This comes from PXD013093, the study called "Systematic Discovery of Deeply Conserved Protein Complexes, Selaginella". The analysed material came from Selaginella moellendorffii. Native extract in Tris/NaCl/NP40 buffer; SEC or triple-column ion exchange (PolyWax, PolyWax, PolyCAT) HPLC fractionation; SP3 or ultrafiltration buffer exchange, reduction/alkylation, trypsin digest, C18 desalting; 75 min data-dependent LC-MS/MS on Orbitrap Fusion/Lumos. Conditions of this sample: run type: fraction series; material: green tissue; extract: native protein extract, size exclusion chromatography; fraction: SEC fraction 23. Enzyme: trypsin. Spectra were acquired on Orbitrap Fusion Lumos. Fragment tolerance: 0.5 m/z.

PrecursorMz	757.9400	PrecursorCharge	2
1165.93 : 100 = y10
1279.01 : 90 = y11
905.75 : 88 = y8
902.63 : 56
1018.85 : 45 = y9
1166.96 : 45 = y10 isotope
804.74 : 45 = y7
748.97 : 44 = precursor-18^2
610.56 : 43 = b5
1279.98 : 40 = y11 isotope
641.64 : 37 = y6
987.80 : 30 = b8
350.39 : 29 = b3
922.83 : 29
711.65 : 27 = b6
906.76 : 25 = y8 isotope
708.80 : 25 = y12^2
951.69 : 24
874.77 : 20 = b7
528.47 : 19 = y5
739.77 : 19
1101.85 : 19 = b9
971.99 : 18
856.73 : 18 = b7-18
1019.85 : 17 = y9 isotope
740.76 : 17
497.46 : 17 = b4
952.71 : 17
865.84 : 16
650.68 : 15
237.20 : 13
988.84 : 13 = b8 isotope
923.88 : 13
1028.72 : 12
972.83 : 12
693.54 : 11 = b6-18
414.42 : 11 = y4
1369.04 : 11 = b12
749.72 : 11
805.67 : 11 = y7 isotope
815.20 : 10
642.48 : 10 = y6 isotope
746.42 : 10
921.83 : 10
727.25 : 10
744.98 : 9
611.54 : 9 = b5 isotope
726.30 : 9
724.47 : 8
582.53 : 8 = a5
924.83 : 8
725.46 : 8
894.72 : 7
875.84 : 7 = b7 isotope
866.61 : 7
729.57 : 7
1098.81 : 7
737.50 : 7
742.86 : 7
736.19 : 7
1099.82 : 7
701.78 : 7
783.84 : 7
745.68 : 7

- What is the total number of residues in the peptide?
  13 residues.

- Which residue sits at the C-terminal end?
  That is lysine (K).

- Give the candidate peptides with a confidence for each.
  VHIFLTYINPAVK
Confidence: confident

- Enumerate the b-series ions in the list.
  b3, b4, b5, b6, b7, b8, b9 and b12.

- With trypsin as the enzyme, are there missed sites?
  None were missed.